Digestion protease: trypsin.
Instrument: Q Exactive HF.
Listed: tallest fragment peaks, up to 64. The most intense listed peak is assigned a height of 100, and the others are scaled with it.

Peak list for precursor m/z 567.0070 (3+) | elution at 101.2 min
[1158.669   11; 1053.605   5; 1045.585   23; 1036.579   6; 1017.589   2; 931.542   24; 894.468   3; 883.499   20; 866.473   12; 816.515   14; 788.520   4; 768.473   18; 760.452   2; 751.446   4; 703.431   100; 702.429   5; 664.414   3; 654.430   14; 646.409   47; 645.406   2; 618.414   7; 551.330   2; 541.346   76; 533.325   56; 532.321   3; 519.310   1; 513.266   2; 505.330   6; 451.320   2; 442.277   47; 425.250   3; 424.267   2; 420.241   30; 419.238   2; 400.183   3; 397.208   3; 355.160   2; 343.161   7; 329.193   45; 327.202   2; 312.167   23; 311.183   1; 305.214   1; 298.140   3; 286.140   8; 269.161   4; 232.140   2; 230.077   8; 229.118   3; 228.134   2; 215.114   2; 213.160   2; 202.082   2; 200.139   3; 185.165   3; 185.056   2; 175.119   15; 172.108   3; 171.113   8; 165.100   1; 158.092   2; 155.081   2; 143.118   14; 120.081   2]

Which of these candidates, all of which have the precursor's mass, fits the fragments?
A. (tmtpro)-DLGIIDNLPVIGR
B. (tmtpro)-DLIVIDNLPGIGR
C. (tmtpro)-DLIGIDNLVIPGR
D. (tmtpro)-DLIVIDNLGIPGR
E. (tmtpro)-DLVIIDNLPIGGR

Choose C, (tmtpro)-DLIGIDNLVIPGR. Matched ions (b and y): 13 for A, 6 for B, 18 for C, 9 for D and 4 for E.

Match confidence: 0.99
Ion assignments: 143.118 int(IG-CO), 155.081 int(PG), 158.092 y1-NH3, 165.100 y3^2+, 171.113 int(IG), 175.119 y1, 185.165 int(LV-CO), 200.139 int(NL-CO), 202.082 int(DN-CO), 213.160 int(LV), 215.114 y2-NH3, 228.134 int(NL), 229.118 int(ID), 230.077 int(DN), 232.140 y2, 286.140 int(GID), 305.214 cleaved tag, 311.183 y3-H2O, 312.167 y3-NH3, 327.202 int(NLV), 329.193 y3, 343.161 int(IDN), 400.183 int(GIDN), 420.241 b1, 424.267 y4-H2O, 425.250 y4-NH3, 442.277 y4, 505.330 a2, 533.325 b2, 541.346 y5, 618.414 a3, 646.409 b3, 654.430 y6, 703.431 b4, 751.446 y7-NH3, 768.473 y7, 788.520 a5, 816.515 b5, 866.473 y8-NH3, 883.499 y8, 931.542 b6, 1017.589 a7, 1036.579 y10-NH3, 1045.585 b7, 1053.605 y10, 1158.669 b8